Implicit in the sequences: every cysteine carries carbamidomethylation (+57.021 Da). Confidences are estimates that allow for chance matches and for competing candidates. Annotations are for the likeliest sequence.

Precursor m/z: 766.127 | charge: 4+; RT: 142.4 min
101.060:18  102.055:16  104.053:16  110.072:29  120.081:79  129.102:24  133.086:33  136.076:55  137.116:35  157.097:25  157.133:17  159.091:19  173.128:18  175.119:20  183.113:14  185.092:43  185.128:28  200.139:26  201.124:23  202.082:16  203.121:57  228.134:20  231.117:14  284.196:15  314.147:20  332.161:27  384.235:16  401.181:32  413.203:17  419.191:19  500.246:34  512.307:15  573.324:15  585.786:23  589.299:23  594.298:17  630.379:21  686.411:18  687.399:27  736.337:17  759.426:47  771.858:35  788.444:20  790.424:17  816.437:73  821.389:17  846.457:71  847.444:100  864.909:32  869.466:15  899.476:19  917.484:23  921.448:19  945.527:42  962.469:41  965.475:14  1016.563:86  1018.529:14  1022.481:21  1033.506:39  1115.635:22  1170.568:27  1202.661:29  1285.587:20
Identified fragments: y1 +R at 175.119 | y4 +QQY at 594.298 | y6 +PV at 790.424 | y7 +G at 847.444 | y8 +D at 962.469 | y9 +A at 1033.506 | y10 +H at 1170.568 | y10 2+ at 585.786 | y11 +D at 1285.587 | y12 2+ +W at 736.337 | y13 2+ +A at 771.858 | y14 2+ +V at 821.389 | y15 2+ +S at 864.909 | y16 2+ +L at 921.448 | y18 2+ +N(deam)S at 1022.481 | b2 +NL at 228.134 | b3 +R at 384.235 | b5 +VF at 630.379 | b6 +G at 687.399 | b7 +E at 816.437 | b8 +T at 917.484 | b9 +T at 1018.529 | b8-H2O at 899.476 | a2 at 200.139 | a7 at 788.444 | internal SL-CO at 173.128 | internal SL-H2O at 183.113 | internal SL at 201.124 | imm E at 102.055 | imm H at 110.072 | imm F at 120.081 | imm Y at 136.076 | imm W at 159.091
Peptide: NLRVFGETTN(deam)SLSVAWDHADGPVQQYR
ID confidence: 95%
Modifications: deamidation on N10; Formula: C134H201N39O44; Matched intensity: 52%; Cleavages seen: 20 of 26; Taxon: Homo sapiens; Stretches of unproven order: N1-L2, V4-F5, N10-S11, P22-V23, Q24-Y26

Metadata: The sample was sourced from Homo sapiens. Cleaved with trypsin. MS2 fragmentation method: HCD.